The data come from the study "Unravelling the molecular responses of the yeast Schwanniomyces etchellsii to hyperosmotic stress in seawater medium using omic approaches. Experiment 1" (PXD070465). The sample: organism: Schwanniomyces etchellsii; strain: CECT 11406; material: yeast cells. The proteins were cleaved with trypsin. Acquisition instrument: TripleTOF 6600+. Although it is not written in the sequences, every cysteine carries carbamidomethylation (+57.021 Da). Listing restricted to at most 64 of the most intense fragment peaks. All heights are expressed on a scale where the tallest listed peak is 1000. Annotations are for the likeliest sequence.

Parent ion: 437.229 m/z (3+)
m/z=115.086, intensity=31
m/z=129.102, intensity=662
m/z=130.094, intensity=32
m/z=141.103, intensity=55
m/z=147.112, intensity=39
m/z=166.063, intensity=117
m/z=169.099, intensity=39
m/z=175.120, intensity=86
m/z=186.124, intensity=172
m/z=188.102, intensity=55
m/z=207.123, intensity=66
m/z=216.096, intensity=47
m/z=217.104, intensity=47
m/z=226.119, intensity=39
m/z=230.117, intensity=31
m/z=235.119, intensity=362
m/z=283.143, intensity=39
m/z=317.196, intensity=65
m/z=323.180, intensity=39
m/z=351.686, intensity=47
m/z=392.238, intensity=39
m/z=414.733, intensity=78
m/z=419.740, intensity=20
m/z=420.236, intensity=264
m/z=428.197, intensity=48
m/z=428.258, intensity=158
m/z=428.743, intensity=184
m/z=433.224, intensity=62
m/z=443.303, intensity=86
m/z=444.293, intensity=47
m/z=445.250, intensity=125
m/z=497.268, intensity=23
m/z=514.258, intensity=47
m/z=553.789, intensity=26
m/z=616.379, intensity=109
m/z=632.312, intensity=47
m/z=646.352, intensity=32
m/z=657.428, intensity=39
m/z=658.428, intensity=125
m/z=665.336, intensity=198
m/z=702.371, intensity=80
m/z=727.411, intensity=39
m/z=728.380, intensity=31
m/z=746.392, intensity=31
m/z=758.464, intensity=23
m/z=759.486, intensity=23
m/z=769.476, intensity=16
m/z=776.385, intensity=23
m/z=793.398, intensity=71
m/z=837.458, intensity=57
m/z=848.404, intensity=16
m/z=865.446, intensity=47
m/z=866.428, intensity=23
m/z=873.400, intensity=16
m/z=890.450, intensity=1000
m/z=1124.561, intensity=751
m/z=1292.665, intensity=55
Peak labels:
| m/z | ion |
|---|---|
| 175.120 | y1 |
| 317.196 | y3 |
| 445.250 | y4 |
| 665.336 | y6 |
| 793.398 | y7 |
| 890.450 | y8 |
| 514.258 | y9(2+) |
| 1124.561 | y10 |
| 186.124 | b2 |
| 420.236 | b4 |
| 323.180 | b6(2+) |
| 702.371 | b7 |
| 351.686 | b7(2+) |
| 865.446 | b8 |
| 433.224 | b8(2+) |
| 169.099 | b2-NH3 |
| 848.404 | b8-NH3 |
| 392.238 | a4 |
| 207.123 | internal PH-CO |
| 226.119 | internal PQ |
| 235.119 | internal PH |
| 283.143 | internal PQG |
Proposed sequence: GKPHPQGYQAAR (near certain)
Chemical formula: C57H88N20O16
Theoretical neutral mass: 1308.6687 Da
Bonds covered: 9 of 11
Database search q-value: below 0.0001
Residues whose order the peaks leave open: G1-K2